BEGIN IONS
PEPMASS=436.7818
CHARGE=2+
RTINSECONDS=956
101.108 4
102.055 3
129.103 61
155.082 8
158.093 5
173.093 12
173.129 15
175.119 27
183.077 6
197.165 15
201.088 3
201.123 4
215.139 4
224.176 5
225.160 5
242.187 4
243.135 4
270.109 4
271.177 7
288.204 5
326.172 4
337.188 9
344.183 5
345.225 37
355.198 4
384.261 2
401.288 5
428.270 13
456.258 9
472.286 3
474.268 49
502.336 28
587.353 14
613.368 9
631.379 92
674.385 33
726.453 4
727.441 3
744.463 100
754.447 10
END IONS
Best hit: KLETLLR
Assignment confidence: firm
Mods: none | Monoisotopic mass: 871.5491 Da | Error: -0.1 ppm | Share of listed intensity explained: 53% | Backbone bonds with an ion: 6 of 6 | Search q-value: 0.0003 | Protein match: DUF4145 domain-containing protein (VC_0142, Q9KVK1) | Residues: 13-19 | Organism: Vibrio cholerae
Fragment assignments:
101.108  a1
102.055  imm(E)
158.093  y1-NH3
175.119  y1
215.139  int. TL
224.176  b2-H2O
225.160  b2-NH3
242.187  b2
243.135  int. LE
271.177  y2-NH3
288.204  y2
326.172  int. LET-H2O
344.183  int. LET
384.261  y3-NH3
401.288  y3
428.270  p-NH3^2
502.336  y4
613.368  y5-H2O
631.379  y5
726.453  y6-H2O
727.441  y6-NH3
744.463  y6
Probable second peptide in the scan: EASLEGLR [z=2] - b2 201.088, y3 345.225, y4 474.268, y5 587.353, y6 674.385

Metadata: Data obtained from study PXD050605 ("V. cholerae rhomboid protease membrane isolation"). Sample origin: Vibrio cholerae O1 biovar El Tor str. N16961. Sample details: strain: N16961; material: membrane fraction; fraction: gel band 10. Digestion enzyme: trypsin. The spectra were recorded on Orbitrap Fusion Lumos.